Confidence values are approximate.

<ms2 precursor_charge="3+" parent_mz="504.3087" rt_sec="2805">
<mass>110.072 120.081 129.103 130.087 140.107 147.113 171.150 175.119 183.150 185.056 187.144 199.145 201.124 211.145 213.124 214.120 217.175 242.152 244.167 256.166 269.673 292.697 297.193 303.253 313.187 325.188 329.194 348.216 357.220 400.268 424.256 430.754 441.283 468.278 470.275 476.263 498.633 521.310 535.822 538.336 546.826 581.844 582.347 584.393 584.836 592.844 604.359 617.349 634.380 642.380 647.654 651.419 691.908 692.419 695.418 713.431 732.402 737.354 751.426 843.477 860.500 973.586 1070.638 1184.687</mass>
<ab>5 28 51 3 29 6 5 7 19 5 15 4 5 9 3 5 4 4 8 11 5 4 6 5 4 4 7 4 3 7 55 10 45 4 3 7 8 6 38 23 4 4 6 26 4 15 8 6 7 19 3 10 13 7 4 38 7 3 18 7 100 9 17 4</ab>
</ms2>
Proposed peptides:
* KVVNPLFEK[Propionyl]RPK	highly likely
Mods: propionylation on K9; Chemical formula: C71H119N19O17; Monoisotopic mass: 1509.9031 Da; Matched intensity: 75%; Bond coverage: 11 of 11; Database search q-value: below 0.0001; Residues the ladder does not order: none
Annotated peaks: 147.113 is y1, 244.167 is y2, 400.268 is y3, 584.393 is y4, 292.697 is y4²⁺, 713.431 is y5, 357.220 is y5²⁺, 860.500 is y6, 430.754 is y6²⁺, 973.586 is y7, 1070.638 is y8, 535.822 is y8²⁺, 1184.687 is y9, 592.844 is y9²⁺, 642.380 is y10²⁺, 691.908 is y11²⁺, 441.283 is b4, 538.336 is b5, 269.673 is b5²⁺, 651.419 is b6, 634.380 is b10²⁺, 129.103 is y1-H2O, 130.087 is y1-NH3, 695.418 is y5-H2O, 348.216 is y5-H2O²⁺, 843.477 is y6-NH3, 211.145 is b2-NH3, 424.256 is b4-NH3, 521.310 is b5-NH3, 498.633 is precursor-NH3³⁺, 171.150 is int. VV-CO, 199.145 is int. VV, 214.120 is int. VN, 313.187 is int. VVN, 325.188 is int. NPL, 470.275 is int. EK[Propionyl]R, 120.081 is imm(F)

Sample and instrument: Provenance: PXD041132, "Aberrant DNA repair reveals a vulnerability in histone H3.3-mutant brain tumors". Origin (species): Homo sapiens. Sample details: strain: U2OS; material: cells (histone gel bands from total extract). The protease here was trypsin. Run on Q Exactive HF, fragmented with HCD.